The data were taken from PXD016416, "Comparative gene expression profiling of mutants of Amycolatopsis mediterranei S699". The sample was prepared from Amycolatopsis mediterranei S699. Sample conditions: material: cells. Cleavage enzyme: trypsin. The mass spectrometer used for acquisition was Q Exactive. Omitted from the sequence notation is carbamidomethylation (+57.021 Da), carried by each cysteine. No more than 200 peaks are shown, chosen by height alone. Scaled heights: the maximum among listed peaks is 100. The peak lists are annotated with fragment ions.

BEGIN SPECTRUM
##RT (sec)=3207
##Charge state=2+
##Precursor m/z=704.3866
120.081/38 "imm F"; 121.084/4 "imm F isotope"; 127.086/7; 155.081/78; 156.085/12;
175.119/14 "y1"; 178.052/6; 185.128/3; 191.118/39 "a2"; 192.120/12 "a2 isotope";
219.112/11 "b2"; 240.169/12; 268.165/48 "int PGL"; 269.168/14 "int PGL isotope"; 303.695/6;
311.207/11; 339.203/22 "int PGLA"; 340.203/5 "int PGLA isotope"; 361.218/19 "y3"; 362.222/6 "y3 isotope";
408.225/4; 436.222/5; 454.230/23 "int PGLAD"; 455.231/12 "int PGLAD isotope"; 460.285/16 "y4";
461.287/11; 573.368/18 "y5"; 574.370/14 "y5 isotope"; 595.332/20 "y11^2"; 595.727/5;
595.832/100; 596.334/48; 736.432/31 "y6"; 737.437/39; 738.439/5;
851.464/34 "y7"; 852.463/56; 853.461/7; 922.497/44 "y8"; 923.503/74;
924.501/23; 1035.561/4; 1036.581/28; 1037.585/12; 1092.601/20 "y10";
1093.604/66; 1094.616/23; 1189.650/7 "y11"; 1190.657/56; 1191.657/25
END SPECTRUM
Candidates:
  AFPGLADYLVSVR [firm, 99%]
PTMs: none; Molecular formula: C66H102N16O18; Calculated monoisotopic mass: 1406.7558 Da; Share of listed intensity explained: 39%; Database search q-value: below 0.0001; From protein: Peptidase (RAM_47415, A0A9R0P7U6); Neutral mass: 1406.759 Da